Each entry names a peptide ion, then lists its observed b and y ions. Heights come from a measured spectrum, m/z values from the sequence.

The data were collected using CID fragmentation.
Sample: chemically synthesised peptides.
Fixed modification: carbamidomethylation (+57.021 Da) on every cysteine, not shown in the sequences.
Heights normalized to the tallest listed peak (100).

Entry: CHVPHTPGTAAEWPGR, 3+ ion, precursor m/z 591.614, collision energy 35
175.12 <3> (y1+),
298.10 <18> (b2+),
316.14 <3> (b5++),
322.66 <3> (y5++),
329.19 <17> (y3+),
358.18 <7> (y6++),
366.67 <20> (b6++),
393.70 <2> (y7++),
397.17 <18> (b3+),
415.19 <3> (b7++),
443.70 <3> (b8++),
444.22 <3> (y8++),
472.73 <3> (y9++),
494.22 <10> (b4+),
515.27 <37> (y4+),
521.26 <100> (y10++),
529.75 <20> (b10++),
565.26 <23> (b11++),
571.78 <27> (y11++),
629.79 <32> (b12++),
631.28 <18> (b5+),
640.31 <5> (y12++),
644.32 <27> (y5+),
688.84 <30> (y13++),
715.35 <28> (y6+),
722.82 <7> (b13++),
732.32 <32> (b6+),
738.37 <18> (y14++),
771.35 <3> (b14++),
786.39 <12> (y7+),
806.90 <3> (y15++),
829.38 <2> (b7+),
887.44 <5> (y8+),
944.46 <3> (y9+),
1041.51 <22> (y10+),
1258.56 <2> (b12+)

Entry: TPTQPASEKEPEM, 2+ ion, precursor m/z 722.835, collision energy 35
279.10 <1> (y2+),
376.15 <21> (y3+),
425.19 <1> (y7++),
428.21 <20> (b4+),
505.20 <3> (y4+),
509.23 <9> (y9++),
525.27 <2> (b5+),
535.26 <2> (b10++),
573.26 <2> (y10++),
583.79 <7> (b11++),
596.30 <5> (b6+),
623.78 <5> (y11++),
633.29 <9> (y5+),
648.31 <18> (b12++),
672.31 <11> (y12++),
683.34 <5> (b7+),
762.33 <3> (y6+),
812.38 <4> (b8+),
849.37 <7> (y7+),
920.40 <4> (y8+),
940.47 <6> (b9+),
1017.46 <100> (y9+),
1069.52 <32> (b10+),
1145.51 <3> (y10+),
1166.57 <1> (b11+),
1246.56 <4> (y11+),
1295.61 <1> (b12+)

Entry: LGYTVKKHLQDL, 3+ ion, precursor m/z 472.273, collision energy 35
171.11 <5> (b2+),
247.13 <2> (y2+),
395.74 <2> (b7++),
435.22 <6> (b4+),
441.26 <2> (y7++),
464.27 <3> (b8++),
490.80 <4> (y8++),
520.82 <3> (b9++),
541.32 <13> (y9++),
584.85 <9> (b10++),
622.85 <54> (y10++),
625.33 <5> (y5+),
642.36 <26> (b11++),
651.36 <100> (y11++)

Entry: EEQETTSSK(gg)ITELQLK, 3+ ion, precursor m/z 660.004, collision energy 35
260.20 <2> (y2+),
315.69 <2> (y5++),
366.22 <3> (y6++),
387.15 <2> (b3+),
388.26 <3> (y3+),
422.76 <1> (y7++),
501.34 <9> (y4+),
516.19 <1> (b4+),
543.83 <11> (y8++),
567.75 <4> (b9++),
587.35 <6> (y9++),
617.24 <4> (b5+),
624.29 <7> (b10++),
630.38 <19> (y5+),
674.82 <1> (b11++),
681.39 <7> (y11++),
718.29 <2> (b6+),
731.43 <33> (y6+),
739.34 <12> (b12++),
795.88 <20> (b13++),
805.32 <2> (b7+),
844.51 <100> (y7+),
859.91 <7> (b14++),
860.46 <5> (y14++),
892.35 <3> (b8+),
916.45 <3> (b15++),
924.98 <2> (y15++),
1134.49 <1> (b9+),
1173.68 <1> (y9+)

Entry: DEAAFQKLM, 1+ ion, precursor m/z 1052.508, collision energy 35
316.11 <3> (b3+),
387.15 <8> (b4+),
391.24 <7> (y3+),
519.30 <5> (y4+),
534.22 <9> (b5+),
662.28 <16> (b6+),
666.36 <6> (y5+),
737.40 <4> (y6+),
790.37 <12> (b7+),
808.44 <10> (y7+),
903.46 <100> (b8+),
937.48 <14> (y8+)

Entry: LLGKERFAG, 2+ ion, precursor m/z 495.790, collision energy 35
227.18 <12> (b2+),
284.20 <3> (b3+),
294.14 <1> (y3+),
349.22 <2> (b6++),
354.20 <5> (y6++),
382.71 <96> (y7++),
412.29 <2> (b4+),
422.76 <10> (b7++),
439.25 <63> (y8++),
450.25 <12> (y4+),
458.27 <18> (b8++),
541.33 <5> (b5+),
579.29 <35> (y5+),
697.44 <3> (b6+),
707.38 <9> (y6+),
764.40 <100> (y7+),
877.49 <3> (y8+)

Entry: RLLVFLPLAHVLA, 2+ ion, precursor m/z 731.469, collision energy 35
420.28 <1> (b7++),
439.27 <5> (y4+),
476.82 <1> (b8++),
482.34 <1> (b4+),
512.34 <2> (b9++),
580.87 <67> (b10++),
596.88 <8> (y11++),
629.41 <2> (b5+),
630.40 <100> (b11++),
686.95 <57> (b12++),
720.44 <4> (y7+),
742.50 <8> (b6+),
952.63 <3> (b8+),
1023.67 <13> (b9+),
1160.73 <2> (b10+)

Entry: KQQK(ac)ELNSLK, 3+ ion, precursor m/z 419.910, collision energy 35
147.11 <8> (y1+),
231.14 <1> (y4++),
257.16 <8> (b2+),
260.20 <4> (y2+),
278.17 <72> (b4++),
287.68 <16> (y5++),
342.69 <74> (b5++),
347.23 <17> (y3+),
352.20 <3> (y6++),
385.22 <50> (b3+),
399.23 <69> (b6++),
437.26 <35> (y7++),
456.25 <8> (b7++),
461.27 <100> (y4+),
499.77 <6> (b8++),
501.28 <17> (y8++),
555.32 <17> (b4+),
556.31 <22> (b9++),
565.31 <23> (y9++),
574.36 <95> (y5+),
684.37 <34> (b5+),
703.40 <50> (y6+),
797.45 <2> (b6+)

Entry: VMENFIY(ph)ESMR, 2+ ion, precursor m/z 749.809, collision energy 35
231.12 <4> (b2+),
306.16 <7> (y2+),
360.16 <7> (b3+),
393.19 <12> (y3+),
439.68 <4> (y6++),
474.20 <13> (b4+),
513.21 <3> (y7++),
522.23 <41> (y4+),
621.27 <47> (b5+),
634.75 <59> (y9++),
700.27 <16> (y10++),
734.35 <29> (b6+),
765.26 <100> (y5+),
878.35 <86> (y6+),
977.38 <5> (b7+),
1025.42 <37> (y7+),
1106.43 <6> (b8+),
1139.46 <27> (y8+),
1268.50 <27> (y9+),
1399.54 <1> (y10+)

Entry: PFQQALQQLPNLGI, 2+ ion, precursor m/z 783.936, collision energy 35
373.19 <1> (b3+),
416.25 <1> (y4+),
501.25 <4> (b4+),
513.30 <72> (y5+),
572.28 <5> (b5+),
626.39 <30> (y6+),
685.37 <35> (b6+),
754.45 <15> (y7+),
813.43 <16> (b7+),
882.50 <32> (y8+),
941.48 <32> (b8+),
995.59 <6> (y9+),
1054.57 <100> (b9+),
1066.63 <3> (y10+),
1194.68 <3> (y11+),
1265.66 <2> (b11+)